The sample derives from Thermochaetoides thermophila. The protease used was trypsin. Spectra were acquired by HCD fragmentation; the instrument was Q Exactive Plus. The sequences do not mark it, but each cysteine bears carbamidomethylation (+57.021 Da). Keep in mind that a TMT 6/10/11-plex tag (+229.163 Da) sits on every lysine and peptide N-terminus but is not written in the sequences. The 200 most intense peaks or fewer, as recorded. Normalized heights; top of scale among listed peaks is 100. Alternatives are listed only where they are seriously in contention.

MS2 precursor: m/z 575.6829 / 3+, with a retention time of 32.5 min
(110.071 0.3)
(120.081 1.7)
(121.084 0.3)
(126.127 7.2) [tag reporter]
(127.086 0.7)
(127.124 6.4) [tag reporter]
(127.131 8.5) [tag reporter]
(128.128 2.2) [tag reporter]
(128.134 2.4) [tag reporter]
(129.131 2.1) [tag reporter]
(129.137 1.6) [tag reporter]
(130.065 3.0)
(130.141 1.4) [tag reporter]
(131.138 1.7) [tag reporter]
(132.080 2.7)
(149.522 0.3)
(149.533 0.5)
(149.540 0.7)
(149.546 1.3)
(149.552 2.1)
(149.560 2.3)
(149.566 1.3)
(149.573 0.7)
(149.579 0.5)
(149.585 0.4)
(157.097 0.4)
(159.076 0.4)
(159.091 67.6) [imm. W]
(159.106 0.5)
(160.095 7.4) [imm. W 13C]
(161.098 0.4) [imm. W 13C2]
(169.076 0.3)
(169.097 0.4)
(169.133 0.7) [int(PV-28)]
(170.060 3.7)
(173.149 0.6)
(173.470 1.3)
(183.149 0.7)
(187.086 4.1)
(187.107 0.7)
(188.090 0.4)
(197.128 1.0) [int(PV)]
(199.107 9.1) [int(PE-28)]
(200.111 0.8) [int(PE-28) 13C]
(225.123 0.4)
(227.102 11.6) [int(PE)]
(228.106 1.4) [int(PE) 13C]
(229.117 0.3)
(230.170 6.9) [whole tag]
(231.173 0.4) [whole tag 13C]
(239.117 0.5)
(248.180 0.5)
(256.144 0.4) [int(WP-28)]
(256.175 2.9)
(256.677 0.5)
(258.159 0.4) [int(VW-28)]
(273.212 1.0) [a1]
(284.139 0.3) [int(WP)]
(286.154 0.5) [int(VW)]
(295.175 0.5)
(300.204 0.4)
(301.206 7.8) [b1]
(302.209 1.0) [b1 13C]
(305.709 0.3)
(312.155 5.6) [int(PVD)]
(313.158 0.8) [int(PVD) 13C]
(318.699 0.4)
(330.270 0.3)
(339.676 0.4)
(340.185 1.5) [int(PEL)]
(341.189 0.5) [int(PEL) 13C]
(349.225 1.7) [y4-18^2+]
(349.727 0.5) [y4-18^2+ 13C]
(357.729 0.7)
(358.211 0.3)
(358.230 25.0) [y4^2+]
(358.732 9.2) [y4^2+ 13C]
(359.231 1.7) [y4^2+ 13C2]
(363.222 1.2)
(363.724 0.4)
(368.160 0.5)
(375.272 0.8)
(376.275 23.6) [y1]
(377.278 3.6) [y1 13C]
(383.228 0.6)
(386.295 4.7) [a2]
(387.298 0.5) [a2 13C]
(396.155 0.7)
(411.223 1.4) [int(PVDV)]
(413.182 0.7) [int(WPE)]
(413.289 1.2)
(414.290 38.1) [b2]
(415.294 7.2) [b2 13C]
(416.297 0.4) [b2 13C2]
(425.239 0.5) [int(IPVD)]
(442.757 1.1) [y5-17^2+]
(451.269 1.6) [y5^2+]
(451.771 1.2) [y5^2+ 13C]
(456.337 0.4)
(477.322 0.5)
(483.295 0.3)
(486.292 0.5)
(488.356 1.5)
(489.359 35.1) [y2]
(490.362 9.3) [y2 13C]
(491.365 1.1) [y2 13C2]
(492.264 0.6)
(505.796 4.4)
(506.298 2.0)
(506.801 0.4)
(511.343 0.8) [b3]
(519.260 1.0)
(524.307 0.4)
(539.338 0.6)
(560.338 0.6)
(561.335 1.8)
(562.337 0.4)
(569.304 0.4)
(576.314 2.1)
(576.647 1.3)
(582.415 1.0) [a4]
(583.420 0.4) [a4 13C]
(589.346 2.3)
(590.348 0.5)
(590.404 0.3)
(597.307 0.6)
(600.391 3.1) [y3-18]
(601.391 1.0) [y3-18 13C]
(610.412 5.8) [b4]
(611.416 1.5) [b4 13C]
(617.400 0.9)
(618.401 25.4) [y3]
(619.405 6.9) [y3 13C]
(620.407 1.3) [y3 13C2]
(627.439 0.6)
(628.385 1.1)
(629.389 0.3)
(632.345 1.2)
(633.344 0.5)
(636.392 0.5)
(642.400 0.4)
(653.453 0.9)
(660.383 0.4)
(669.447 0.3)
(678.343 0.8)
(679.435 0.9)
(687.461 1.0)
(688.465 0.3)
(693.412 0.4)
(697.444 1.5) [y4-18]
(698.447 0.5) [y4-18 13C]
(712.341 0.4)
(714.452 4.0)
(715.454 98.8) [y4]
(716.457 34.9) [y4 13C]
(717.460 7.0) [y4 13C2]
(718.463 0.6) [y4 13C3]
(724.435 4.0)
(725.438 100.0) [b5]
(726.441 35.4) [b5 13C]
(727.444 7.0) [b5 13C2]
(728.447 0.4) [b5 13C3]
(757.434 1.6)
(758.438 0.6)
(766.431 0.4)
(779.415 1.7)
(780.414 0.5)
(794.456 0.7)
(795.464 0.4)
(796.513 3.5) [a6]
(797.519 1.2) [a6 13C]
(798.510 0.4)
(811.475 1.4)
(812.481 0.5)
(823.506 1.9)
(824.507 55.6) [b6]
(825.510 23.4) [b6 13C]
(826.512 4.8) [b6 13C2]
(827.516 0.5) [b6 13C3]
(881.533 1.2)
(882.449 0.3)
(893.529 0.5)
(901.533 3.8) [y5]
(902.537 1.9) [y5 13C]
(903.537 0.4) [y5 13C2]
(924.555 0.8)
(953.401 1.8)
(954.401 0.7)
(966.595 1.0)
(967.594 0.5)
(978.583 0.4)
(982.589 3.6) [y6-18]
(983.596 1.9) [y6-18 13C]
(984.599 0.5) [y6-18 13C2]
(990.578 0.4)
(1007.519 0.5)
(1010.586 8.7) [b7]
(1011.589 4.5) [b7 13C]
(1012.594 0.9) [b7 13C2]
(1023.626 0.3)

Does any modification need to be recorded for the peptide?
No, none to report.

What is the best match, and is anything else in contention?
AIPVDVWPELK - firm, 99%

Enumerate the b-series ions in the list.
b1, b2, b3, b4, b5, b6 and b7.

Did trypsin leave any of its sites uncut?
None present.

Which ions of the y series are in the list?
y1, y2, y3, y4 and y5.

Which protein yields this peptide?
acetyl-CoA C-acyltransferase (CTHT_0045020, G0S994, Chaetomium thermophilum), residues 143 to 153.